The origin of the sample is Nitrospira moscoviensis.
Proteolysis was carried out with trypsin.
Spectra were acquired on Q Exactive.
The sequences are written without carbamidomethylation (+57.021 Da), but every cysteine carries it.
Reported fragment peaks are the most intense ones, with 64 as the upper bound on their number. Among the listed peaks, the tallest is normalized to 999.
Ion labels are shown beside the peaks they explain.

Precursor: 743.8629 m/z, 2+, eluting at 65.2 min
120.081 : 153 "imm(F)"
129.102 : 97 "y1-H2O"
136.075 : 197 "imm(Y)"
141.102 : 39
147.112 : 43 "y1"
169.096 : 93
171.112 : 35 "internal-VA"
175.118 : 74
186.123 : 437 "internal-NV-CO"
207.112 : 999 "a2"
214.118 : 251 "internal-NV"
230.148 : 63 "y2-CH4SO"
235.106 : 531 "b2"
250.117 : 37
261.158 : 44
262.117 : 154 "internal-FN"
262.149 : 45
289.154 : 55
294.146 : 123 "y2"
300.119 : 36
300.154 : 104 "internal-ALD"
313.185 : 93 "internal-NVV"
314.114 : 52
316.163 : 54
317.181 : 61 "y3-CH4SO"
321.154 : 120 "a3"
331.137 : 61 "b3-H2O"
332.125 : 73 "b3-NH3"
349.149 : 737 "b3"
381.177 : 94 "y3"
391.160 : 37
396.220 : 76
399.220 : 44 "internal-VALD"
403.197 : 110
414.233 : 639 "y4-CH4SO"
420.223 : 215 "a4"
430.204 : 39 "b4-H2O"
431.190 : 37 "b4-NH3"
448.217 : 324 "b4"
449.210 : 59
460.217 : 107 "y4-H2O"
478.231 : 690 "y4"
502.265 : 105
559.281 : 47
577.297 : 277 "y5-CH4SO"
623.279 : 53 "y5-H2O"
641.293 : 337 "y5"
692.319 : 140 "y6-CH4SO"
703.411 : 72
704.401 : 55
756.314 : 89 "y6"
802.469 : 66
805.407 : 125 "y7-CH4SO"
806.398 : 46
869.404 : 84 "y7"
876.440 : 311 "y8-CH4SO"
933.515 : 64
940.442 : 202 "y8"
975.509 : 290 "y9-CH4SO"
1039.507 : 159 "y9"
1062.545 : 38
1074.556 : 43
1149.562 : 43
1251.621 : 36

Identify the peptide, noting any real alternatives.
SFNVVALDYPSM(+15.99)K (confidence 99%)

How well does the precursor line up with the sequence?
The computed m/z is 743.8660; the error is therefore -4.1 ppm.

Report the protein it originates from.
Plastocyanin-like domain-containing protein (NITMOv2_3660, A0A0K2GHG0), residues 1229 to 1241.

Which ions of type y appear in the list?
y1, y2, y3, y4, y5, y6, y7, y8 and y9.